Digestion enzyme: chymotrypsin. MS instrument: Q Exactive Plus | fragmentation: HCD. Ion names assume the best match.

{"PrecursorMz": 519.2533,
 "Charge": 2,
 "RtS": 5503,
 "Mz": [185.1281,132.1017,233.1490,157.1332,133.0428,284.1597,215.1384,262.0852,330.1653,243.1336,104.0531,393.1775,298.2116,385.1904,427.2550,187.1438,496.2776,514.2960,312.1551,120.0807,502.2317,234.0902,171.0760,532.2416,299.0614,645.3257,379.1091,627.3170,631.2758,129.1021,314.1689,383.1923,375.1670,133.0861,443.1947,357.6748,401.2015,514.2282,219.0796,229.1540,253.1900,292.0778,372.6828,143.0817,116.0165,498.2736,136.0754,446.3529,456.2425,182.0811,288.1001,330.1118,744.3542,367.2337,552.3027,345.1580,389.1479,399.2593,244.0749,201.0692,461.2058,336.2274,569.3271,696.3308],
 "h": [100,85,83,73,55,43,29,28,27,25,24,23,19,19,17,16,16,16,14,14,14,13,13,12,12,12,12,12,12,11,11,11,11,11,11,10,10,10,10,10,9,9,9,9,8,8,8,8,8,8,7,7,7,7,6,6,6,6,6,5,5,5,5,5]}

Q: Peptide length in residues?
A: 9 residues in total.

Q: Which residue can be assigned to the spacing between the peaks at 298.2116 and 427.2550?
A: The residue mass of glutamate (E) is 129.0426, which matches the gap of 129.0434.

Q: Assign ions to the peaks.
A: 132.1017 [y1], 233.1490 [y2], 393.1775 [y3], 185.1281 [b2], 298.2116 [b3], 427.2550 [b4], 645.3257 [b6], 215.1384 [y2-H2O], 375.1670 [y3-H2O], 496.2776 [b5-H2O], 627.3170 [b6-H2O], 157.1332 [a2], 399.2593 [a4], 201.0692 [internal SM-H2O], 219.0796 [internal SM], 234.0902 [internal C[Carbamidomethyl]T-CO], 243.1336 [internal LE], 244.0749 [internal C[Carbamidomethyl]T-H2O], 262.0852 [internal C[Carbamidomethyl]T], 292.0778 [internal MC[Carbamidomethyl]], 312.1551 [internal LES-H2O], 314.1689 [internal ALE], 330.1653 [internal LES], 379.1091 [internal SMC[Carbamidomethyl]], 401.2015 [internal ALES], 461.2058 [internal LESM], 104.0531 [imm(M)], 133.0428 [imm(C(cam))]

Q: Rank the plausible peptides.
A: LALESMC[Carbamidomethyl]TL
Match probability: 99%
Lower-ranked matches: none

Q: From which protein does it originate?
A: AP-2 complex subunit alpha-1 (AP2A1, O95782), residues 348 to 356 (not unique: other genes encoding it, 1).

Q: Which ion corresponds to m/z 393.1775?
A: The peak at m/z 393.1775 is y3: the last 3 residues (CTL), charge 1+.